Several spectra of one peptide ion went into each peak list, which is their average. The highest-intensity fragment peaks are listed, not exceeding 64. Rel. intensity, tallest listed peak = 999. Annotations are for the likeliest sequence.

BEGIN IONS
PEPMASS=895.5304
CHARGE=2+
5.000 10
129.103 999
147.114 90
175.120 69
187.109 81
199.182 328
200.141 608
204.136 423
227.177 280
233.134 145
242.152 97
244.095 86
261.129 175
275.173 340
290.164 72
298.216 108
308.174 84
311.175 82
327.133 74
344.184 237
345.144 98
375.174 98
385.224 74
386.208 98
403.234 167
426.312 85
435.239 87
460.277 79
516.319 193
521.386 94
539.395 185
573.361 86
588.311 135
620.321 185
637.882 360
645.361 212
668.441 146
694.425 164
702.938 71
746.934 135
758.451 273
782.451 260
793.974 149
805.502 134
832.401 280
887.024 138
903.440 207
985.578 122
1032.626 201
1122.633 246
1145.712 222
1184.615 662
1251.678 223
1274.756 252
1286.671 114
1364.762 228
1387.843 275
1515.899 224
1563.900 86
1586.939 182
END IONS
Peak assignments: y2-NH3 = 187.109 | a2 = 199.182 | internal AK = 200.141 | y2 = 204.136 | b2 = 227.177 | internal LQ = 242.152 | y3 = 275.173 | b3 = 298.216 | y4-H2O = 385.224 | y4-NH3 = 386.208 | y4 = 403.234 | b4 = 426.312 | b8++ = 460.277 | y5 = 516.319 | b5-H2O = 521.386 | b5 = 539.395 | b10++ = 573.361 | b11++ = 637.882 | y6 = 645.361 | b6 = 668.441 | b12++ = 694.425 | y13++ = 746.934 | y7 = 758.451 | y14++ = 782.451 | b14++ = 793.974 | b7 = 805.502 | precursor-NH3++ = 887.024 | y9 = 985.578 | b9 = 1032.626 | y10 = 1122.633 | b10 = 1145.712 | y11 = 1251.678 | b11 = 1274.756 | y12 = 1364.762 | b12 = 1387.843 | b13 = 1515.899 | y14 = 1563.900 | b14 = 1586.939
Candidate: LIAKLEHNIIELQAKG (very high, 99%)
Molecular formula: C81H140N22O23; Calculated mass: 1789.0462 Da; Bond coverage: 13 of 15; Source protein: Transcriptional regulator SlyA (slyA, P0A8W2); Residues: 129-144; Residues the ladder does not order: K15-G16

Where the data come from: Source organism: Escherichia coli. For these spectra the fragmentation method was HCD.